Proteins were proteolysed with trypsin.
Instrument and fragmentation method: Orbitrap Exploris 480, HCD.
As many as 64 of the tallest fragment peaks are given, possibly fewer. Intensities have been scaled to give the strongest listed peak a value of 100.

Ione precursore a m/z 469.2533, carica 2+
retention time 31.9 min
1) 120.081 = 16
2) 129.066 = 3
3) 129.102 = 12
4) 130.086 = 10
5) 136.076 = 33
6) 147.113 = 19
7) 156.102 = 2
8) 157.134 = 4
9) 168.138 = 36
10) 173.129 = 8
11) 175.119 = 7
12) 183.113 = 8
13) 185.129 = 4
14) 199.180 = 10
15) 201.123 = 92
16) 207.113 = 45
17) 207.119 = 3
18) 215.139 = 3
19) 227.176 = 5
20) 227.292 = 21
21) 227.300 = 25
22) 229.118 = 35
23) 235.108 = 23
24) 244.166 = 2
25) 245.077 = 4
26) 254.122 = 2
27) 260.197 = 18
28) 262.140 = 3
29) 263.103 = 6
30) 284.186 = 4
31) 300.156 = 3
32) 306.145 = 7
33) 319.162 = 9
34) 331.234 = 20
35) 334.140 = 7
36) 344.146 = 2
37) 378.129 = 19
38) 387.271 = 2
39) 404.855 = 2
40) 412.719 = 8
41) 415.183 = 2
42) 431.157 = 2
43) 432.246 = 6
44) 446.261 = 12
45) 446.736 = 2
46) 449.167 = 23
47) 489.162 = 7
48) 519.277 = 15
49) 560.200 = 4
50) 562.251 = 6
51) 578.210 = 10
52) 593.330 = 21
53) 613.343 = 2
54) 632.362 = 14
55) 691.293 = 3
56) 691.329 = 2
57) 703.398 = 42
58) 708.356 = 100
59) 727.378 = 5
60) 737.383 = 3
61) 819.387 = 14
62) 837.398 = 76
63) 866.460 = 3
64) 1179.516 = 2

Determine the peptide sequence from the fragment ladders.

The 2+ precursor ion, m/z 469.2533, has neutral mass 936.492 Da.

y series from the C-terminal end, starting value H2O + H+ (19.018):
y1 147.113: +128.095 = K
y2 262.140: +115.027 = D
y3 319.162: +57.022 = G
y4 432.246: +113.084 = L/I
y5 519.277: +87.031 = S
y6 632.362: +113.085 = L/I
y7 703.398: +71.036 = A
y8 866.460: +163.062 = Y
Spacing between the final y ion and MH+: 71.04 = A

The b series goes from the N-terminus, and its starting value is a proton (1.007):
b2 235.108: +234.101 = a gap consistent with A + Y, or F + S, or H + P
b3 306.145: +71.037 = A

AYALSLGDK is the matched peptide, and its calculated mass is 936.492 Da. The mass differences alone cannot distinguish L from I.

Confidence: 99%
Peaks accounted for:
ion	m/z
y1-H2O	129.10
y1-NH3	130.09
imm Y	136.08
y1	147.11
a2	207.11
b2	235.11
y2	262.14
b3	306.15
y3	319.16
y4	432.25
y5	519.28
y6	632.36
y7	703.40
y8	866.46